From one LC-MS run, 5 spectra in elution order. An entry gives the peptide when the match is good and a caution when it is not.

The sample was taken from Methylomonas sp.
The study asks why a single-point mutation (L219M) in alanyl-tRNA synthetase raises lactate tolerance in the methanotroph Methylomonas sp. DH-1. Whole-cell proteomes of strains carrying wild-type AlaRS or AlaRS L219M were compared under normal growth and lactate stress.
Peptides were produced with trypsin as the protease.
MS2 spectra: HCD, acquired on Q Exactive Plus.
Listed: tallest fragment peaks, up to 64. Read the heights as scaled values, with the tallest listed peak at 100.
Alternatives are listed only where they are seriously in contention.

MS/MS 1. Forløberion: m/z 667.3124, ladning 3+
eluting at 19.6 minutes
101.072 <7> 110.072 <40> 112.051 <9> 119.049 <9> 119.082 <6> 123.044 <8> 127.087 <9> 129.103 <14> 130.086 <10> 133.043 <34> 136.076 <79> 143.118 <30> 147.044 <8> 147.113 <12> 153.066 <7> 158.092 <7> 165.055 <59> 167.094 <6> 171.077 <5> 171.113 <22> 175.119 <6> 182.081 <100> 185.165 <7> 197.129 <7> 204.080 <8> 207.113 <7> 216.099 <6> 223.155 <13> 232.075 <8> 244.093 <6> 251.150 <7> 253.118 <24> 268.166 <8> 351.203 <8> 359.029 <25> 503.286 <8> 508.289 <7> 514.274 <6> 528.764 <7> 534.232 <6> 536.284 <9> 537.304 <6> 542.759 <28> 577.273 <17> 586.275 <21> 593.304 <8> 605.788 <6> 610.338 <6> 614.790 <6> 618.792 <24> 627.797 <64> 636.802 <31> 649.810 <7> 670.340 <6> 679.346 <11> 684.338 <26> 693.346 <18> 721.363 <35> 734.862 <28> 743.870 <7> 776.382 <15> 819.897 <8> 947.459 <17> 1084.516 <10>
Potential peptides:
1) AVIDHGQPEHSTITTC[Carbamidomethyl]AY (99%)
Precursor error: +2.4 ppm; Explained intensity: 63%; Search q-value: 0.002
Ion assignments:
101.072 <7>[immonium Q] 110.072 <40>[immonium H] 112.051 <9>[unknown] 119.049 <9>[unknown] 119.082 <6>[unknown] 123.044 <8>[unknown] 127.087 <9>[unknown] 129.103 <14>[unknown] 130.086 <10>[unknown] 133.043 <34>[immonium C(cam)] 136.076 <79>[immonium Y] 143.118 <30>[a2] 147.044 <8>[unknown] 147.113 <12>[unknown] 153.066 <7>[unknown] 158.092 <7>[unknown] 165.055 <59>[unknown] 167.094 <6>[unknown] 171.077 <5>[unknown] 171.113 <22>[b2] 175.119 <6>[unknown] 182.081 <100>[y1] 185.165 <7>[unknown] 197.129 <7>[unknown] 204.080 <8>[internal C[Carbamidomethyl]A-28] 207.113 <7>[unknown] 216.099 <6>[unknown] 223.155 <13>[unknown] 232.075 <8>[internal C[Carbamidomethyl]A] 244.093 <6>[unknown] 251.150 <7>[unknown] 253.118 <24>[y2] 268.166 <8>[unknown] 351.203 <8>[unknown] 359.029 <25>[unknown] 503.286 <8>[unknown] 508.289 <7>[a5] 514.274 <6>[unknown] 528.764 <7>[unknown] 534.232 <6>[unknown] 536.284 <9>[b5] 537.304 <6>[unknown] 542.759 <28>[b10^2] 577.273 <17>[b11-18^2] 586.275 <21>[b11^2] 593.304 <8>[b6] 605.788 <6>[unknown] 610.338 <6>[unknown] 614.790 <6>[unknown] 618.792 <24>[unknown] 627.797 <64>[b12-18^2] 636.802 <31>[b12^2] 649.810 <7>[unknown] 670.340 <6>[unknown] 679.346 <11>[unknown] 684.338 <26>[b13-18^2] 693.346 <18>[b13^2] 721.363 <35>[b7] 734.862 <28>[b14-18^2] 743.870 <7>[b14^2] 776.382 <15>[unknown] 819.897 <8>[unknown] 947.459 <17>[b9] 1084.516 <10>[b10]

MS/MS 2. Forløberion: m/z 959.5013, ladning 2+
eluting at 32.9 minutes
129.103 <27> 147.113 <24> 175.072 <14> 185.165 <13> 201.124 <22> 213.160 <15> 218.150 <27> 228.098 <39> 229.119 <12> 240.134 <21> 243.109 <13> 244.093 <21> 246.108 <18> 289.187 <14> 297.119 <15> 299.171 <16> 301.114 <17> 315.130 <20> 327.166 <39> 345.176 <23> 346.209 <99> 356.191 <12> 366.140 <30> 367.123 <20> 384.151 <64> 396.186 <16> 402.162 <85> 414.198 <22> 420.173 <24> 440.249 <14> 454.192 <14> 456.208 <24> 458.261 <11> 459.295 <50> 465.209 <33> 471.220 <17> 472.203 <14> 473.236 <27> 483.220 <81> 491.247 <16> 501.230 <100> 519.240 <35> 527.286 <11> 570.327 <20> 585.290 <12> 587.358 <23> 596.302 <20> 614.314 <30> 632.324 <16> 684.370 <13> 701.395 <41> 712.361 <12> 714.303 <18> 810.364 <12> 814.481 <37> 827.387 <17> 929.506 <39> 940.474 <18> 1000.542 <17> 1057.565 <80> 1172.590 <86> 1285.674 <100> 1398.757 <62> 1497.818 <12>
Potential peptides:
1) SSSGTVILDGADLNQIGAAK via the M+1 peak (99%)
Explained intensity: 69%; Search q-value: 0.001
Ion assignments:
129.103 <27>[y1-18] 147.113 <24>[y1] 175.072 <14>[b2] 185.165 <13>[internal VI-28] 201.124 <22>[y2-17] 213.160 <15>[internal VI] 218.150 <27>[y2] 228.098 <39>[internal SGT-18] 229.119 <12>[internal LD] 240.134 <21>[unknown] 243.109 <13>[internal NQ] 244.093 <21>[b3-18] 246.108 <18>[internal SGT] 289.187 <14>[y3] 297.119 <15>[unknown] 299.171 <16>[internal QIG] 301.114 <17>[b4-18] 315.130 <20>[unknown] 327.166 <39>[unknown] 345.176 <23>[internal SGTV] 346.209 <99>[y4] 356.191 <12>[internal LNQ] 366.140 <30>[unknown] 367.123 <20>[unknown] 384.151 <64>[unknown] 396.186 <16>[unknown] 402.162 <85>[b5-18] 414.198 <22>[internal ADLN] 420.173 <24>[b5] 440.249 <14>[unknown] 454.192 <14>[unknown] 456.208 <24>[unknown] 458.261 <11>[unknown] 459.295 <50>[y5] 465.209 <33>[unknown] 471.220 <17>[internal DLNQ] 472.203 <14>[unknown] 473.236 <27>[unknown] 483.220 <81>[unknown] 491.247 <16>[a6] 501.230 <100>[b6-18] 519.240 <35>[b6] 527.286 <11>[unknown] 570.327 <20>[y6-17] 585.290 <12>[unknown] 587.358 <23>[unknown] 596.302 <20>[unknown] 614.314 <30>[b7-18] 632.324 <16>[b7] 684.370 <13>[y7-17] 701.395 <41>[y7] 712.361 <12>[unknown] 714.303 <18>[unknown] 810.364 <12>[unknown] 814.481 <37>[y8] 827.387 <17>[unknown] 929.506 <39>[y9] 940.474 <18>[unknown] 1000.542 <17>[y10] 1057.565 <80>[y11] 1172.590 <86>[y12] 1285.674 <100>[y13] 1398.757 <62>[y14] 1497.818 <12>[y15]

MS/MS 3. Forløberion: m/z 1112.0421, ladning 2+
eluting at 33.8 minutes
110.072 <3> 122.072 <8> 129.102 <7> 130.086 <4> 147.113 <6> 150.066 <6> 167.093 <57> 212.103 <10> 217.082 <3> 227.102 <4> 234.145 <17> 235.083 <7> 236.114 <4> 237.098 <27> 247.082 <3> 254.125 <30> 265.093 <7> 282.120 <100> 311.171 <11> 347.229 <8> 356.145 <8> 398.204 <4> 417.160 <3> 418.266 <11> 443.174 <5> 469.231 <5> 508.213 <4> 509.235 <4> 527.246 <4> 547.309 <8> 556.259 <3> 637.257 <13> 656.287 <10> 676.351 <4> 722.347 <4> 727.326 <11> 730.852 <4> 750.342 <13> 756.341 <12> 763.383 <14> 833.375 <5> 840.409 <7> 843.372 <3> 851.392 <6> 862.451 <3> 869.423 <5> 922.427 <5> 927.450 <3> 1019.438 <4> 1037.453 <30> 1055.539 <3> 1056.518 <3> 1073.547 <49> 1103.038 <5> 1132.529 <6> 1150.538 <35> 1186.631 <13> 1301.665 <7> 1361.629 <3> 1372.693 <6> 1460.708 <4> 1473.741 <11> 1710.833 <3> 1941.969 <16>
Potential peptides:
1) H[Carbamidomethyl]SPEEITADIPNVSEEALSK (35%)
2) [Carbamidomethyl]-HSPEEITADIPNVSEEALSK (35%)
3) none of these (30%)
Ion assignments (first sequence):
110.072 <3>[immonium H] 122.072 <8>[unknown] 129.102 <7>[y1-18] 130.086 <4>[y1-17] 147.113 <6>[y1] 150.066 <6>[unknown] 167.093 <57>[a1] 212.103 <10>[internal PN] 217.082 <3>[internal SE] 227.102 <4>[internal PE] 234.145 <17>[y2] 235.083 <7>[unknown] 236.114 <4>[unknown] 237.098 <27>[unknown] 247.082 <3>[unknown] 254.125 <30>[a2] 265.093 <7>[unknown] 282.120 <100>[b2] 311.171 <11>[internal PNV] 347.229 <8>[y3] 356.145 <8>[internal PEE] 398.204 <4>[internal PNVS] 417.160 <3>[internal SEEA] 418.266 <11>[y4] 443.174 <5>[internal SPEE] 469.231 <5>[internal PEEI] 508.213 <4>[b4] 509.235 <4>[unknown] 527.246 <4>[internal PNVSE] 547.309 <8>[y5] 556.259 <3>[unknown] 637.257 <13>[b5] 656.287 <10>[internal PNVSEE] 676.351 <4>[y6] 722.347 <4>[b13-17^2] 727.326 <11>[unknown] 730.852 <4>[b13^2] 750.342 <13>[b6] 756.341 <12>[unknown] 763.383 <14>[y7] 833.375 <5>[b7-18] 840.409 <7>[unknown] 843.372 <3>[unknown] 851.392 <6>[b7] 862.451 <3>[y8] 869.423 <5>[unknown] 922.427 <5>[b8] 927.450 <3>[unknown] 1019.438 <4>[b9-18] 1037.453 <30>[b9] 1055.539 <3>[y10-18] 1056.518 <3>[y10-17] 1073.547 <49>[y10] 1103.038 <5>[precursor-18^2] 1132.529 <6>[b10-18] 1150.538 <35>[b10] 1186.631 <13>[y11] 1301.665 <7>[y12] 1361.629 <3>[b12] 1372.693 <6>[y13] 1460.708 <4>[b13] 1473.741 <11>[y14] 1710.833 <3>[unknown] 1941.969 <16>[y18]

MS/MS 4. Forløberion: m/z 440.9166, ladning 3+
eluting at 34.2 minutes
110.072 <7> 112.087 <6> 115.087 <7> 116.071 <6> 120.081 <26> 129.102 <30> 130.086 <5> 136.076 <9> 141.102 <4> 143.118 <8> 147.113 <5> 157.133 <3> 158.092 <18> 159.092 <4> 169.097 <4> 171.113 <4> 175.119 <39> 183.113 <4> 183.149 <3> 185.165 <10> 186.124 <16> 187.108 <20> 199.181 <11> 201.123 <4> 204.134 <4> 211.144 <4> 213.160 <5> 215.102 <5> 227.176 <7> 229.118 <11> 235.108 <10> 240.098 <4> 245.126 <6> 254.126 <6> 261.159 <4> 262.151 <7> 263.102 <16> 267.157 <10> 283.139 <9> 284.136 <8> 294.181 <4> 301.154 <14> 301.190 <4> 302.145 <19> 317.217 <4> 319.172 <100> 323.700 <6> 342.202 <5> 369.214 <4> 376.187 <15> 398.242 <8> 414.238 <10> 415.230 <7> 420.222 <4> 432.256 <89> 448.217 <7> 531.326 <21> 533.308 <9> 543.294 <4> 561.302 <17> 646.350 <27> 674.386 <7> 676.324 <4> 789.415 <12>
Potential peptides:
1) GKDFLLDVIGSR via the M+1 peak (99%)
Explained intensity: 78%; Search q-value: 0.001
Ion assignments:
110.072 <7>[unknown] 112.087 <6>[immonium R-17] 115.087 <7>[unknown] 116.071 <6>[unknown] 120.081 <26>[immonium F] 129.102 <30>[unknown] 130.086 <5>[unknown] 136.076 <9>[unknown] 141.102 <4>[unknown] 143.118 <8>[internal IG-28] 147.113 <5>[unknown] 157.133 <3>[unknown] 158.092 <18>[y1-17] 159.092 <4>[unknown] 169.097 <4>[b2-17] 171.113 <4>[internal IG] 175.119 <39>[y1] 183.113 <4>[unknown] 183.149 <3>[unknown] 185.165 <10>[internal VI-28] 186.124 <16>[b2] 187.108 <20>[internal DV-28] 199.181 <11>[internal LL-28] 201.123 <4>[internal LD-28] 204.134 <4>[unknown] 211.144 <4>[unknown] 213.160 <5>[internal VI] 215.102 <5>[internal DV] 227.176 <7>[internal LL] 229.118 <11>[internal LD] 235.108 <10>[internal DF-28] 240.098 <4>[unknown] 245.126 <6>[y2-17] 254.126 <6>[unknown] 261.159 <4>[internal FL] 262.151 <7>[y2] 263.102 <16>[internal DF] 267.157 <10>[unknown] 283.139 <9>[b3-18] 284.136 <8>[unknown] 294.181 <4>[unknown] 301.154 <14>[b3] 301.190 <4>[unknown] 302.145 <19>[y3-17] 317.217 <4>[unknown] 319.172 <100>[y3] 323.700 <6>[unknown] 342.202 <5>[internal LLD] 369.214 <4>[unknown] 376.187 <15>[internal DFL] 398.242 <8>[unknown] 414.238 <10>[unknown] 415.230 <7>[y4-17] 420.222 <4>[a4] 432.256 <89>[y4] 448.217 <7>[b4] 531.326 <21>[y5] 533.308 <9>[a5] 543.294 <4>[b5-18] 561.302 <17>[b5] 646.350 <27>[y6] 674.386 <7>[b6] 676.324 <4>[unknown] 789.415 <12>[b7]

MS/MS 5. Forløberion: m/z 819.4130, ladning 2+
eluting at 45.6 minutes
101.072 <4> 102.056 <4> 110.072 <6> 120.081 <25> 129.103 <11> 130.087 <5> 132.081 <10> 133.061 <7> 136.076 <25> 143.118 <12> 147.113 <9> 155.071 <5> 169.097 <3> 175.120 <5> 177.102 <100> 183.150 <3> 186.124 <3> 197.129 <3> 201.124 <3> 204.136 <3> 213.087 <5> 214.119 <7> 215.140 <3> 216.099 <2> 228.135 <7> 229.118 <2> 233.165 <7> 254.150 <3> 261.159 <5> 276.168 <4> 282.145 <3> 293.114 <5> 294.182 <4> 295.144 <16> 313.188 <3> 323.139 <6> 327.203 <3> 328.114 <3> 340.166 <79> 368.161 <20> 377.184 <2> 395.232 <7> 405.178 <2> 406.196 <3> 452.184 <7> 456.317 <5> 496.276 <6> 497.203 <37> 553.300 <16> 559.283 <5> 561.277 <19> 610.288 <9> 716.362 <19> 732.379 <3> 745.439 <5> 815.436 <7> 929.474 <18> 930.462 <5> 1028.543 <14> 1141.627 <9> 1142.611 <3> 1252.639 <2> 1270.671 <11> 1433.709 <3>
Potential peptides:
1) [Carbamidomethyl]-FYELVNVYGTTFK (70%)
2) none of these (30%)
Ion assignments:
101.072 <4>[unknown] 102.056 <4>[immonium E] 110.072 <6>[unknown] 120.081 <25>[immonium F] 129.103 <11>[y1-18] 130.087 <5>[y1-17] 132.081 <10>[unknown] 133.061 <7>[unknown] 136.076 <25>[immonium Y] 143.118 <12>[unknown] 147.113 <9>[y1] 155.071 <5>[unknown] 169.097 <3>[unknown] 175.120 <5>[unknown] 177.102 <100>[a1] 183.150 <3>[unknown] 186.124 <3>[internal VN-28] 197.129 <3>[unknown] 201.124 <3>[unknown] 204.136 <3>[unknown] 213.087 <5>[unknown] 214.119 <7>[internal VN] 215.140 <3>[unknown] 216.099 <2>[unknown] 228.135 <7>[unknown] 229.118 <2>[unknown] 233.165 <7>[unknown] 254.150 <3>[unknown] 261.159 <5>[unknown] 276.168 <4>[unknown] 282.145 <3>[unknown] 293.114 <5>[internal YE] 294.182 <4>[y2] 295.144 <16>[unknown] 313.188 <3>[internal VNV] 323.139 <6>[unknown] 327.203 <3>[internal LVN] 328.114 <3>[unknown] 340.166 <79>[a2] 368.161 <20>[b2] 377.184 <2>[internal NVY] 395.232 <7>[y3] 405.178 <2>[unknown] 406.196 <3>[internal YEL] 452.184 <7>[unknown] 456.317 <5>[unknown] 496.276 <6>[y4] 497.203 <37>[b3] 553.300 <16>[y5] 559.283 <5>[unknown] 561.277 <19>[unknown] 610.288 <9>[b4] 716.362 <19>[y6] 732.379 <3>[unknown] 745.439 <5>[unknown] 815.436 <7>[y7] 929.474 <18>[y8] 930.462 <5>[unknown] 1028.543 <14>[y9] 1141.627 <9>[y10] 1142.611 <3>[unknown] 1252.639 <2>[unknown] 1270.671 <11>[y11] 1433.709 <3>[unknown]